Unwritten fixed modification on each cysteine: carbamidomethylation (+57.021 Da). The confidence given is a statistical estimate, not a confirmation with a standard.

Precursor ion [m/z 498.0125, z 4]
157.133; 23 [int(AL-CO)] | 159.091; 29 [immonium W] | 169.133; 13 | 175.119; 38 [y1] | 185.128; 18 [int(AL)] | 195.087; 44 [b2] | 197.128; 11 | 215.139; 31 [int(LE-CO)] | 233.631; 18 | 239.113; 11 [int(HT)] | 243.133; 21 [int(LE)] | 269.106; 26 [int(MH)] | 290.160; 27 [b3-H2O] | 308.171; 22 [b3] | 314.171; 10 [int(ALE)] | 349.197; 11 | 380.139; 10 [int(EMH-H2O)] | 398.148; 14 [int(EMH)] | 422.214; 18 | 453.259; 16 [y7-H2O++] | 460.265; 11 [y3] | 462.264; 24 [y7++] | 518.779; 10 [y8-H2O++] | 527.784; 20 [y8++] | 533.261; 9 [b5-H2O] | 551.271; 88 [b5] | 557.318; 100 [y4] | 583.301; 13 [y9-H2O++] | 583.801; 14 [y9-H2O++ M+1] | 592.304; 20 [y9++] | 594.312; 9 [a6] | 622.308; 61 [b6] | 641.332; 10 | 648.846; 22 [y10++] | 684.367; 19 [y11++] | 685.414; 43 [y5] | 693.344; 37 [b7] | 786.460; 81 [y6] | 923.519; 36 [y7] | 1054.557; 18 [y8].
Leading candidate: HGLWGAALEMHTKPWVR (confidence 0.99)
Mods: none | Monoisotopic mass: 1988.0203 Da | Explained intensity: 92% | Backbone bonds with an ion: 13 of 16 | Measured neutral mass: 1988.021 Da | Order not fixed by the main ion series: H1-G2, W4-G5, W15-V16

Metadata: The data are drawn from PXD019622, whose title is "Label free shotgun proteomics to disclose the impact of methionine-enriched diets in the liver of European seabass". The sample was sourced from Dicentrarchus labrax. The sample: material: liver; time: 85 days of feeding. The digestion used trypsin. These spectra were measured on Q Exactive.